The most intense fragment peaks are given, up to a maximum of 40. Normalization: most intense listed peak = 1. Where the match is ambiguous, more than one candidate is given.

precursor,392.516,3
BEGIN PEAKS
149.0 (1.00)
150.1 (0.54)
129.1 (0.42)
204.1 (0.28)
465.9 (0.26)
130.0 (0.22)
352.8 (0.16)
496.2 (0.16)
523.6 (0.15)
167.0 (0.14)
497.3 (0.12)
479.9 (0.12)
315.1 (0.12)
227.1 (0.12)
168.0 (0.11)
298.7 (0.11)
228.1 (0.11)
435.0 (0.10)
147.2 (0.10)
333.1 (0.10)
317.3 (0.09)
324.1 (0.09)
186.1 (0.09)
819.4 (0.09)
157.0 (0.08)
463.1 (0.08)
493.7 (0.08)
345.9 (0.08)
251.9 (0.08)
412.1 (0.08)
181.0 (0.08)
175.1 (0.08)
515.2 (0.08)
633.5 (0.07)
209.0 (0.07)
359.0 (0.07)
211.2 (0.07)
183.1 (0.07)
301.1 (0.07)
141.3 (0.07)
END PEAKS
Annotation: 147.2 y1+ +K; 204.1 y2+ +G; 333.1 y3+ +E; 496.2 y4+ +Y; 633.5 y5+ +H; 317.3 y5++; 352.8 y6++ +A; 819.4 y7+ +D; 515.2 b9++; 129.1 y1-H2O+; 186.1 y2-H2O+; 315.1 y3-H2O+; 465.9 y8-H2O++; 211.2 b2-NH3+
Shortlist:
- LNEDAHYEGK	very high
Calculated mass: 1174.5255 Da; Bonds covered: 7 of 9; Measured neutral mass: 1174.526 Da; Order not shown by the fragments: L1-E3

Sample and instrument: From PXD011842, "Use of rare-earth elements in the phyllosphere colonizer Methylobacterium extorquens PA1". The sample is from Methylorubrum extorquens PA1. enzyme=trypsin. Spectra were recorded on Orbitrap Fusion using HCD fragmentation. The fragment scans are low resolution (about ±0.5 m/z).